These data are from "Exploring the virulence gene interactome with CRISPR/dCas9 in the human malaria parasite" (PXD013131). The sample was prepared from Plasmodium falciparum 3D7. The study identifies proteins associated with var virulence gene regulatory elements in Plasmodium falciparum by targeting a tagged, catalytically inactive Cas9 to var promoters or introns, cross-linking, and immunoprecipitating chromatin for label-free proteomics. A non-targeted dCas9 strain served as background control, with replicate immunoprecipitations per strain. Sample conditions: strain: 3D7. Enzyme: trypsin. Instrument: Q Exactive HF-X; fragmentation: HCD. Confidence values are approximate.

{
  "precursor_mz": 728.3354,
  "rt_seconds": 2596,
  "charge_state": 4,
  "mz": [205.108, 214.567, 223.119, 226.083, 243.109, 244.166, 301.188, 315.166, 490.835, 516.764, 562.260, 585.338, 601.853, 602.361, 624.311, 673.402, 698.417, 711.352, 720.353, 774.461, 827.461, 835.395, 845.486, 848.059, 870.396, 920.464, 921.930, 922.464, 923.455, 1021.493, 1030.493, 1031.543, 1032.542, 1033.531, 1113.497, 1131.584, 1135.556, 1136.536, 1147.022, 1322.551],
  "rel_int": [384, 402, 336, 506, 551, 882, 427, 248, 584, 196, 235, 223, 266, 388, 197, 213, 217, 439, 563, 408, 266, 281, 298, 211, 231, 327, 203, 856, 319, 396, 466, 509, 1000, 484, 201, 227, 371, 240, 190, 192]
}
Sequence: NQQTFFSNTHNENNVNTHQYFTPK
Posterior probability: 90%
Modifications: none; Chemical formula: C127H180N38O42; Theoretical neutral mass: 2909.3117 Da; Mass error: +0.3 ppm; Explained intensity: 21%; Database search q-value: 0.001; Species: Plasmodium falciparum; Observed mass: 2909.312 Da
Ion assignments: [(226.083, "b2-17"), (243.109, "b2"), (244.166, "y2"), (315.166, "VNT internal"), (920.464, "y7"), (921.930, "y15(2+)"), (1135.556, "y9")]
Further peaks fit a co-eluting peptide: NHKEEM(+15.99)SQLTGQNSGDVNVEINVAPGK [z=4] - y3 301.188, y6 585.338, y7 698.417, y8 827.461, b9 1113.497